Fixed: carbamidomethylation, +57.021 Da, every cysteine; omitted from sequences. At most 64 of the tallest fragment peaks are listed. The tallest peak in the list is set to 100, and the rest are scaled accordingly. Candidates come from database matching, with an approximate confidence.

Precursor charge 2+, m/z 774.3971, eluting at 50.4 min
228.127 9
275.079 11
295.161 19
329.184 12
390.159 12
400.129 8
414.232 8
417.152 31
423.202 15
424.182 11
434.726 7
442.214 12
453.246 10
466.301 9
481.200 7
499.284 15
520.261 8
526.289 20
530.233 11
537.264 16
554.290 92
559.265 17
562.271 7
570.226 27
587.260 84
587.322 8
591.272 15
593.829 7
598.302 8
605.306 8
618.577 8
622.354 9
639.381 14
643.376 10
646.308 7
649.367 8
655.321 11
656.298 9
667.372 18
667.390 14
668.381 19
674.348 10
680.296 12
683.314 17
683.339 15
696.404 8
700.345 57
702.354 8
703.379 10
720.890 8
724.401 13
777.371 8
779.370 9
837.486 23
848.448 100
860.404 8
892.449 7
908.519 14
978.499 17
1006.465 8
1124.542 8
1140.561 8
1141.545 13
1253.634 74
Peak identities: 295.161 y2 +IY; 848.448 y8; 275.079 b2 +NC; 417.152 b4 +AA; 530.233 b5 +L; 587.260 b6 +G; 700.345 b7 +I; 1140.561 b12; 1253.634 b13 +I; 400.129 b4-17; 570.226 b6-17; 683.314 b7-17; 559.265 a6; 554.290 internal PAGTNI
Proposed sequence: NCAALGIPAGTNIIY
Reliability: 0.99
Share of listed intensity explained: 50%
Source protein: TonB-dependent outer membrane receptor ChvT (chvT, A0A0H3CCA6)
Protein positions: 798-812
Organism: Caulobacter vibrioides
Cleavage: one end was not made by the enzyme
Order not fixed by the main ion series: N1-C2, P8-N12, I14-Y15

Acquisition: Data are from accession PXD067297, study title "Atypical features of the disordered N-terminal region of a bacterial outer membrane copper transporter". Species sampled: Caulobacter vibrioides NA1000. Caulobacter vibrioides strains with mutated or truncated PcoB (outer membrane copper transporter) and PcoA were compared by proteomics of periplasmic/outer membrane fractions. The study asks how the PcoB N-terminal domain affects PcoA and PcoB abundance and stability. The sample: strain: NA1000; medium: PYE. Proteins were subjected to digestion with trypsin. What were the spectra measured on? timsTOF Pro.